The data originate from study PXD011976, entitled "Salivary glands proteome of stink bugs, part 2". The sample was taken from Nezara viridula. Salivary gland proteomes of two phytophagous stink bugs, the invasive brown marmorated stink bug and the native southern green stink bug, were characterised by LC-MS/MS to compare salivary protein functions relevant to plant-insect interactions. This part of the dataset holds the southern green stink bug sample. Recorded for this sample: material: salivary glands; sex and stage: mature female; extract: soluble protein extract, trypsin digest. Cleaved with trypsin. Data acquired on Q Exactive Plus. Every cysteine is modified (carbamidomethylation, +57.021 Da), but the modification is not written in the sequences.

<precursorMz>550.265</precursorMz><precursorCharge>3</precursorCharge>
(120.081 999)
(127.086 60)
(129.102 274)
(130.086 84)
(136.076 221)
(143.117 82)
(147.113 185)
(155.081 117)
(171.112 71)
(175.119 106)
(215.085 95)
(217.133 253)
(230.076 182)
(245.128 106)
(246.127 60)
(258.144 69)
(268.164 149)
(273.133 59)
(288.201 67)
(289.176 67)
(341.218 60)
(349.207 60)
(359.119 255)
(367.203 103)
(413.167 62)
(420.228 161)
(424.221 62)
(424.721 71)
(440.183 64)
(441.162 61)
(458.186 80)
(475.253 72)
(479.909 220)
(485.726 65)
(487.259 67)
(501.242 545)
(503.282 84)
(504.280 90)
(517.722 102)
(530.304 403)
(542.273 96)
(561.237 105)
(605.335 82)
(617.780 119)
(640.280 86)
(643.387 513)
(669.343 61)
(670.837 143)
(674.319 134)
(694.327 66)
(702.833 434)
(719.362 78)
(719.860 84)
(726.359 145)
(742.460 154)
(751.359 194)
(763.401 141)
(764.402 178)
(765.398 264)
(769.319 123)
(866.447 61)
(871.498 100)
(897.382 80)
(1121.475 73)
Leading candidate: FPGLLSHQESM(+15.99)MQK - possible, 50%; else FPGLLSHQESMM(+15.99)QK - possible, 50%
Protein's organism: Nezara viridula; Measured neutral mass: 1647.773 Da
Peaks accounted for (best match):
(120.081 999) "imm F"
(127.086 60) "n/a"
(129.102 274) "y1-18"
(130.086 84) "y1-17"
(136.076 221) "n/a"
(143.117 82) "n/a"
(147.113 185) "y1"
(155.081 117) "n/a"
(171.112 71) "n/a"
(175.119 106) "n/a"
(215.085 95) "n/a"
(217.133 253) "a2"
(230.076 182) "n/a"
(245.128 106) "b2"
(246.127 60) "n/a"
(258.144 69) "y2-17"
(268.164 149) "PGL internal"
(273.133 59) "n/a"
(288.201 67) "n/a"
(289.176 67) "n/a"
(341.218 60) "n/a"
(349.207 60) "n/a"
(359.119 255) "n/a"
(367.203 103) "n/a"
(413.167 62) "n/a"
(420.228 161) "n/a"
(424.221 62) "n/a"
(424.721 71) "n/a"
(440.183 64) "y7-18(2+)"
(441.162 61) "n/a"
(458.186 80) "n/a"
(475.253 72) "n/a"
(479.909 220) "n/a"
(485.726 65) "y8-64(2+)"
(487.259 67) "n/a"
(501.242 545) "y13(3+)"
(503.282 84) "n/a"
(504.280 90) "n/a"
(517.722 102) "y8(2+)"
(530.304 403) "n/a"
(542.273 96) "n/a"
(561.237 105) "y9(2+)"
(605.335 82) "PGLLSH internal"
(617.780 119) "y10(2+)"
(640.280 86) "y5"
(643.387 513) "n/a"
(669.343 61) "n/a"
(670.837 143) "y12-64(2+)"
(674.319 134) "y11(2+)"
(694.327 66) "y12-17(2+)"
(702.833 434) "y12(2+)"
(719.362 78) "y13-64(2+)"
(719.860 84) "y13-64(2+)+i"
(726.359 145) "n/a"
(742.460 154) "n/a"
(751.359 194) "y13(2+)"
(763.401 141) "n/a"
(764.402 178) "n/a"
(765.398 264) "n/a"
(769.319 123) "y6"
(866.447 61) "n/a"
(871.498 100) "n/a"
(897.382 80) "y7"
(1121.475 73) "y9"